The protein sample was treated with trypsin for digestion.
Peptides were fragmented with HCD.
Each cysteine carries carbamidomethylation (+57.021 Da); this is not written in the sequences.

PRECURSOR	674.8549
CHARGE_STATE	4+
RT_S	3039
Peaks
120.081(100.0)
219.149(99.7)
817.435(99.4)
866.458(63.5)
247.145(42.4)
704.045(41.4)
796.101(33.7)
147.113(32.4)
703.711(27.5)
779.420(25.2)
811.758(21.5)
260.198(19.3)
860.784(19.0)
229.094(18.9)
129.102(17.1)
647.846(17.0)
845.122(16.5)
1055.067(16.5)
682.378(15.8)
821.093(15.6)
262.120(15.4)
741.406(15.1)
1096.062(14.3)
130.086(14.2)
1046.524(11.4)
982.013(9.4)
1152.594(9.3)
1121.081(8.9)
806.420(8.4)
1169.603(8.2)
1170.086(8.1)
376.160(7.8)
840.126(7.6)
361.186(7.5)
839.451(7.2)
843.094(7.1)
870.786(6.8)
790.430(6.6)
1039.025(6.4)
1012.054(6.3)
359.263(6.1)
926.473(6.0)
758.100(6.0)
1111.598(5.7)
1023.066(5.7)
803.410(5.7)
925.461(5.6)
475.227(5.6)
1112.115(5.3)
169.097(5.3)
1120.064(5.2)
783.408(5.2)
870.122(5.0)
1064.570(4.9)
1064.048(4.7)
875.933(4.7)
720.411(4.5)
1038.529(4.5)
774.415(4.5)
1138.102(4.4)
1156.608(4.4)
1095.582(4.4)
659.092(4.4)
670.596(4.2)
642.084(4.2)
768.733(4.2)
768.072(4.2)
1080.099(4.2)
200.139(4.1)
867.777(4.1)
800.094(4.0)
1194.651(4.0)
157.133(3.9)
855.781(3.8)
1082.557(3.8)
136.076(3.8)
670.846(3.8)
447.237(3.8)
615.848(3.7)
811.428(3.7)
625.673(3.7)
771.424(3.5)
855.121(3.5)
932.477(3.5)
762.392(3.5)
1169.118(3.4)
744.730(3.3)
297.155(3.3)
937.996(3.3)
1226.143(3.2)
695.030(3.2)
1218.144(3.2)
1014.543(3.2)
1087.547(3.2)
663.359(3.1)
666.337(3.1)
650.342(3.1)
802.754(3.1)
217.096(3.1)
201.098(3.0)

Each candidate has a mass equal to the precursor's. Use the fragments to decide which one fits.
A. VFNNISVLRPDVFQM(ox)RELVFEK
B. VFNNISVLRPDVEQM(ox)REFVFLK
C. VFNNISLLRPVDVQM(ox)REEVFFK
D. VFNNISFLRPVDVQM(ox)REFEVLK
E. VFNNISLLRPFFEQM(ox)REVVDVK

The answer is VFNNISFLRPVDVQM(ox)REFEVLK, option D. b and y ions matched to peaks: 12 for A, 15 for B, 12 for C, 17 for D and 12 for E.

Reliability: 0.90
Assigned peaks:
m/z 120.08: F immonium
m/z 129.10: y1-18
m/z 130.09: y1-17
m/z 147.11: y1
m/z 201.10: int(NN-28)
m/z 219.15: a2
m/z 229.09: int(NN)
m/z 247.15: b2
m/z 260.20: y2
m/z 262.12: int(FN)
m/z 359.26: y3
m/z 361.19: b3
m/z 376.16: int(FNN)
m/z 447.24: a4
m/z 475.23: b4
m/z 615.85: y10-64^2+
m/z 625.67: y15^3+
m/z 647.85: y10^2+
m/z 670.60: p-17^4+
m/z 670.85: p-17^4+ M+1
m/z 703.71: y17^3+
m/z 704.05: y17^3+ M+1
m/z 741.41: y18^3+
m/z 771.42: y13-64^2+
m/z 779.42: y19^3+
m/z 803.41: y13^2+
m/z 817.44: y20^3+
m/z 866.46: y21^3+
m/z 1023.07: y17-64^2+
m/z 1055.07: y17^2+
m/z 1096.06: b18-18^2+
m/z 1111.60: y18^2+
m/z 1169.60: b19^2+